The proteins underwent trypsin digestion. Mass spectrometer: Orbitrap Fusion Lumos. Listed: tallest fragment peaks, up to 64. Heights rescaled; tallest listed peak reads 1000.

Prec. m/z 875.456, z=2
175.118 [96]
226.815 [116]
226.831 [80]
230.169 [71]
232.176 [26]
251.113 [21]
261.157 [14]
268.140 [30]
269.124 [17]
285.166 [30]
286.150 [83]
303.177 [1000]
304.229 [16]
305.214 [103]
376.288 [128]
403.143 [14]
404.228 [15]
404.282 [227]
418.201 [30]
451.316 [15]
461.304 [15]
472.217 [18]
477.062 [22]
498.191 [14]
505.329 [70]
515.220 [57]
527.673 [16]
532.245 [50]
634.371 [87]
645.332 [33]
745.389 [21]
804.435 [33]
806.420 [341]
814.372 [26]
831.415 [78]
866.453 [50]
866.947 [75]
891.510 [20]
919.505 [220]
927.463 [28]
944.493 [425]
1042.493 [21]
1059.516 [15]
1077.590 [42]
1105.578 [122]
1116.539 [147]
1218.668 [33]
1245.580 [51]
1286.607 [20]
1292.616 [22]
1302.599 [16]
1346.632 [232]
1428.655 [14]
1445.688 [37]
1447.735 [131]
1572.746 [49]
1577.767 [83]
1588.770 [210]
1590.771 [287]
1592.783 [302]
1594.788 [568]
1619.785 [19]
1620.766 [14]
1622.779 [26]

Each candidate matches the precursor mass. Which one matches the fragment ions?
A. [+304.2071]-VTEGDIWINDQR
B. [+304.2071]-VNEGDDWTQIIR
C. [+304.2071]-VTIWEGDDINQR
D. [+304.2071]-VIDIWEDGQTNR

A; [+304.2071]-VTEGDIWINDQR. Ion types: b and y; matched: 19 for A, 3 for B, 9 for C and 3 for D.

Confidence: 99%
Annotated peaks:
175.118 y1
285.166 y2-H2O
286.150 y2-NH3
303.177 y2
305.214 intact tag
376.288 a1
403.143 int TEGD
404.282 b1
418.201 y3
472.217 int GDIW
505.329 b2
515.220 y4-NH3
532.245 y4
634.371 b3
645.332 y5
806.420 b5
831.415 y6
866.453 p-H2O 2+
866.947 p-NH3 2+
891.510 a6
919.505 b6
927.463 y7-NH3
944.493 y7
1042.493 y8-NH3
1059.516 y8
1077.590 a7
1105.578 b7
1116.539 y9
1218.668 b8
1245.580 y10
1346.632 y11
1447.735 b10